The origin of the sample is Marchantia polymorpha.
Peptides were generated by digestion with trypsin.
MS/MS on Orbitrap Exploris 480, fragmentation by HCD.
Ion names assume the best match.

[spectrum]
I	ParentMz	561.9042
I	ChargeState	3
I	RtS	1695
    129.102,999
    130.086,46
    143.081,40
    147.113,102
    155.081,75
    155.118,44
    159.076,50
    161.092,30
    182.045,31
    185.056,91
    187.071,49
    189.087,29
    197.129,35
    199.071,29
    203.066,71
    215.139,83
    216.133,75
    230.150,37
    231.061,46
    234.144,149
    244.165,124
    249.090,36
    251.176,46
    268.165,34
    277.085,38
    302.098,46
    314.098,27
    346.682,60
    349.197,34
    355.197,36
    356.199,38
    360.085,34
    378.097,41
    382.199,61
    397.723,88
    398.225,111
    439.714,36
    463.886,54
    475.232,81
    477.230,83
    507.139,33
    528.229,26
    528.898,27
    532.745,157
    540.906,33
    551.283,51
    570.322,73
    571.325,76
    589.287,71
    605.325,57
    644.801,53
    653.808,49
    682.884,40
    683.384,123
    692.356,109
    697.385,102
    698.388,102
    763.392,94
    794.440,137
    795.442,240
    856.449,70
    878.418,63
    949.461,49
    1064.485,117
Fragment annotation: 129.102 -> y1-H2O, 532.745 -> y10²⁺, 234.144 -> y2, 1064.485 -> y10, 692.356 -> y6, 147.113 -> y1, 763.392 -> y7, 477.230 -> y4, 475.232 -> y9²⁺, 216.133 -> y2-H2O, 203.066 -> a2, 589.287 -> y11²⁺, 878.418 -> y8, 382.199 -> y7²⁺, 346.682 -> y6²⁺, 605.325 -> y5, 644.801 -> y12-H2O²⁺, 653.808 -> y12²⁺, 949.461 -> y9, 231.061 -> b2, 130.086 -> y1-NH3, 302.098 -> int DAD, 378.097 -> b3, 439.714 -> y8²⁺, 360.085 -> b3-H2O, 507.139 -> b4, 314.098 -> b3-CH4SO
Possible peptides:
1. DDM(+15.99)EIDADASKNESK	very strong, 99%
Modified residues: oxidation on M3
Molecular formula: C65H106N18O32S
Calculated monoisotopic mass: 1682.6941 Da
Error: -2.0 ppm
Taxon: Marchantia polymorpha
Neutral mass: 1682.691 Da